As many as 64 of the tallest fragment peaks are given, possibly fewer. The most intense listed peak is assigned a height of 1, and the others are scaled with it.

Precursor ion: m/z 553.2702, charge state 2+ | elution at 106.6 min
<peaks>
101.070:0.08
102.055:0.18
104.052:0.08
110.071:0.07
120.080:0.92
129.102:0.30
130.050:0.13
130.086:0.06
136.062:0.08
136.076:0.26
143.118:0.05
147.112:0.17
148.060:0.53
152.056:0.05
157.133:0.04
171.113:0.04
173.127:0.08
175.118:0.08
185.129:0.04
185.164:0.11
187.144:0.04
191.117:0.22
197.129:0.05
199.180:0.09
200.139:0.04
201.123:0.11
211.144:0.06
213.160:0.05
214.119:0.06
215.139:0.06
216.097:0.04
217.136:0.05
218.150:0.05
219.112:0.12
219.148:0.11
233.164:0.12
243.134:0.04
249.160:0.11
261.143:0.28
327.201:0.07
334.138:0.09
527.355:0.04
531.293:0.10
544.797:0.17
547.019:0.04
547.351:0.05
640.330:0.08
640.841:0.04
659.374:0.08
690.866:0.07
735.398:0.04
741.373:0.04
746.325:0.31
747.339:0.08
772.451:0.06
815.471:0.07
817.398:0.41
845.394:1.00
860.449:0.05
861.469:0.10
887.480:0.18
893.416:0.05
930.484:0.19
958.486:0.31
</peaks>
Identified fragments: 148.06 y1 +E; 261.14 y2 +I; 746.33 b6; 845.39 b7 +V; 958.49 b8 +I; 130.05 y1-H2O; 243.13 y2-H2O; 817.40 a7; 930.48 a8; 143.12 internal LG-CO; 171.11 internal LG; 185.16 internal VI-CO; 213.16 internal VI; 102.06 Imm-E; 120.08 Imm-F
Proposed peptide: C(+39.99)FRELGVIE
Conf.: moderate, 70%
Precursor neutral mass: 1104.526 Da

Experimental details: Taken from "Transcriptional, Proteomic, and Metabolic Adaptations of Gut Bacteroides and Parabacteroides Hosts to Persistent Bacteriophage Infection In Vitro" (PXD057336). Pellets and lyophilized supernatants were lysed in SDS/TEAB, reduced with DTT, alkylated with IAA and trypsin-digested on S-Trap columns. 1D nanoLC-MS/MS ran on a 75 cm C18 column with a 140 min gradient on an Orbitrap Exploris 480, top-15 DDA. Enzyme: trypsin. Setup: Orbitrap Exploris 480, HCD.